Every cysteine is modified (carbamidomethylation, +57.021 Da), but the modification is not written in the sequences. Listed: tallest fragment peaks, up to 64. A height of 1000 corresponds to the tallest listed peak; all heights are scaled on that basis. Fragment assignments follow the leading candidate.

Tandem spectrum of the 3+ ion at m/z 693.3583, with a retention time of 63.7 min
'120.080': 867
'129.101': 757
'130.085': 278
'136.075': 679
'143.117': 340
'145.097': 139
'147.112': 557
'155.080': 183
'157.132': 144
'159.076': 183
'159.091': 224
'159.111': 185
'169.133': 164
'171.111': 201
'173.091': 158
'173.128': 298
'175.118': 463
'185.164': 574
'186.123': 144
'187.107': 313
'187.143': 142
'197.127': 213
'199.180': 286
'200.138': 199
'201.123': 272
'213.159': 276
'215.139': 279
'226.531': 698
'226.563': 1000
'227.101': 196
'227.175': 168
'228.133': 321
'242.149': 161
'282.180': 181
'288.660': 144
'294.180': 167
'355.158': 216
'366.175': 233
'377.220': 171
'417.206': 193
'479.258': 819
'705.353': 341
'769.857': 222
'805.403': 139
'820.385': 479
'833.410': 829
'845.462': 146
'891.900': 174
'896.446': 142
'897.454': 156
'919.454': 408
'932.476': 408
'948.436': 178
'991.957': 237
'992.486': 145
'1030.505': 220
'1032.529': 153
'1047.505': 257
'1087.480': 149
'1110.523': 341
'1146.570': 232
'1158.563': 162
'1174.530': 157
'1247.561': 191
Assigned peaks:
| m/z | ion |
|---|---|
| 129.101 | y1-H2O |
| 130.085 | y1-NH3 |
| 147.112 | y1 |
| 288.660 | b5++ |
| 355.158 | int. PEQ |
| 366.175 | b3 |
| 377.220 | y3 |
| 417.206 | b7++ |
| 479.258 | b4 |
| 705.353 | b6 |
| 820.385 | y7 |
| 833.410 | b7 |
| 919.454 | y8 |
| 932.476 | b8 |
| 1047.505 | y9 |
| 1146.570 | y10 |
Putative IDs: {"HVEIPEQVVQVNDDVMVK": "confident"}
Formula: C90H148N24O30S
Theoretical neutral mass: 2077.0514 Da
Intensity explained: 33%
Measured neutral mass: 2077.053 Da

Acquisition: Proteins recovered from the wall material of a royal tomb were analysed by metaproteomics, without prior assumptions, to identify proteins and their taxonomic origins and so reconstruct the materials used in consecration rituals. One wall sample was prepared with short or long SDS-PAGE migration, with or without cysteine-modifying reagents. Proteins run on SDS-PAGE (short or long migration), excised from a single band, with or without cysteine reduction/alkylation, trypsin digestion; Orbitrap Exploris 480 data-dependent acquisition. Recorded for this sample: material: tomb wall material. enzyme=trypsin. Acquisition was done on Orbitrap Exploris 480.